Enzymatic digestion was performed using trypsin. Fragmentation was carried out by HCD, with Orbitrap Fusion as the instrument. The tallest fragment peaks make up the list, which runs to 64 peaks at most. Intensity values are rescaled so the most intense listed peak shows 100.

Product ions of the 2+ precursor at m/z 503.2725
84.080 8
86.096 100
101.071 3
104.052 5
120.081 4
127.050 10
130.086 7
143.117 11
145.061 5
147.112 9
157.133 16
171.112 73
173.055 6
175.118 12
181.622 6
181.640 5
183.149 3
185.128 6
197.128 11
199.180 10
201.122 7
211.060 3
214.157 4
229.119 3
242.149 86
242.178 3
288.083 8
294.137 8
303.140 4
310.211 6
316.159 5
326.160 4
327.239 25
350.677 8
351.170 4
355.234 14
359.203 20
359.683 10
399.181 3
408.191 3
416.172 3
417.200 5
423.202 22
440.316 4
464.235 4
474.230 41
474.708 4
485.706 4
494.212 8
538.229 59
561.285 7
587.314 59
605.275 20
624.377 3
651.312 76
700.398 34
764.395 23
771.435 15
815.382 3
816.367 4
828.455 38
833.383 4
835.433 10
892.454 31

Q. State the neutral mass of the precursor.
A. Evaluating 2 × (m/z − 1.00728) gives 1004.530 Da.

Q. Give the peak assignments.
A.
- y1 +R, 175.118
- y3 +TM(ox), 423.202
- y4 +D, 538.229
- y5 +I, 651.312
- y5++, 326.160
- y6 +L, 764.395
- y7 +A, 835.433
- y8 +G, 892.454
- b2 +LG, 171.112
- b3 +A, 242.149
- b4 +L, 355.234
- y3-CH4SO, 359.203
- y4-CH4SO, 474.230
- y5-CH4SO, 587.314
- y6-CH4SO, 700.398
- y7-CH4SO, 771.435
- y8-CH4SO, 828.455
- a2, 143.117
- a3, 214.157
- a4, 327.239
- internal AL-CO, 157.133
- internal AL, 185.128
- internal ID-CO, 201.122
- internal ID, 229.119
- immonium L/I, 86.096
- immonium M, 104.052

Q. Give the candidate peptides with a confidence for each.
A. LGALIDTM(ox)R - 99%

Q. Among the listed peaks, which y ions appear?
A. y1, y3, y4, y5, y6, y7 and y8.